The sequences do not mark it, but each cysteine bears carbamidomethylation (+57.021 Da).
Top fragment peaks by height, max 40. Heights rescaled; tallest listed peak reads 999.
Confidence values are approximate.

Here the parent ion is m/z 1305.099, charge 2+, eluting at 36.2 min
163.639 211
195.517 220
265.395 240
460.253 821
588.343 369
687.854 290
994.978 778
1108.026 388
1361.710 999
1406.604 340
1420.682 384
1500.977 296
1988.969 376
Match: GYSSPEPDIQDSSGSEAQSVKPSTR (0.60)
Observed mass: 2608.183 Da
Peak annotations: 460.25 = y4 | 588.34 = y5 | 1420.68 = y14 | 1988.97 = y19 | 994.98 = y19 2+ | 1108.03 = y21 2+

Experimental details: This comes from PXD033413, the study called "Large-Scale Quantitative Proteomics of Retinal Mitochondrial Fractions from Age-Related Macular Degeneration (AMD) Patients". The origin of the sample is Homo sapiens. Conditions of this sample: material: retinal pigment epithelium, organelle-enriched fraction; clinical group: early AMD (Minnesota Grading System stage 2). Protein digestion was performed with trypsin. The instrument was Orbitrap Fusion Lumos.